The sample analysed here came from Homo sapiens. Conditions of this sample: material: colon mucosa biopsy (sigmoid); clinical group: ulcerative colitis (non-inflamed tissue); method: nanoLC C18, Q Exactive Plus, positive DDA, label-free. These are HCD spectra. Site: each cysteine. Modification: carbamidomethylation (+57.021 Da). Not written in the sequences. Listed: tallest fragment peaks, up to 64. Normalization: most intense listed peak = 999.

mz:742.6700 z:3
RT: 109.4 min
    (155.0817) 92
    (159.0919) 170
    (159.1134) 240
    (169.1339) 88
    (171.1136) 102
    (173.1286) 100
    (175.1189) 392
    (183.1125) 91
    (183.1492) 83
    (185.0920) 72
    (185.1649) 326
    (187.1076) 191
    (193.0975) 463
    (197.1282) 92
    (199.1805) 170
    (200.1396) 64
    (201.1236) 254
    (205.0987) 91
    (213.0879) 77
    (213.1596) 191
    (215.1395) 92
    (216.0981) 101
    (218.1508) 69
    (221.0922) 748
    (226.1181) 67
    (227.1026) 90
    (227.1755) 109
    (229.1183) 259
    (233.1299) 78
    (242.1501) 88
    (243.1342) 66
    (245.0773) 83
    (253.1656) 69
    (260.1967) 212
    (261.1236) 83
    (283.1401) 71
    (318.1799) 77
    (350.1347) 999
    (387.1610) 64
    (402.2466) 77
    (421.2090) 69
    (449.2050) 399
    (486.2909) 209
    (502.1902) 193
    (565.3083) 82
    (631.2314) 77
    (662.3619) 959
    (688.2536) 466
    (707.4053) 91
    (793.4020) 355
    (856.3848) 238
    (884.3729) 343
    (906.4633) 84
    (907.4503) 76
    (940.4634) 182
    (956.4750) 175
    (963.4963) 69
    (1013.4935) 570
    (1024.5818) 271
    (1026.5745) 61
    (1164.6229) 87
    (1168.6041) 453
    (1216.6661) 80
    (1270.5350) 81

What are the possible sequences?
RDDDEGPVSNQGYMPYLNR
Chance of being right: 99%
Not ruled out: none

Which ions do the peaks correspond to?
- y1, 175.1189
- b3, 387.1610
- y3, 402.2466
- b4, 502.1902
- y4, 565.3083
- b5, 631.2314
- y5, 662.3619
- b6, 688.2536
- y6, 793.4020
- a8, 856.3848
- b8, 884.3729
- y7, 956.4750
- y8, 1013.4935
- b12, 1270.5350

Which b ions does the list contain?
b3, b4, b5, b6, b8 and b12.

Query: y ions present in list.
y1, y3, y4, y5, y6, y7 and y8.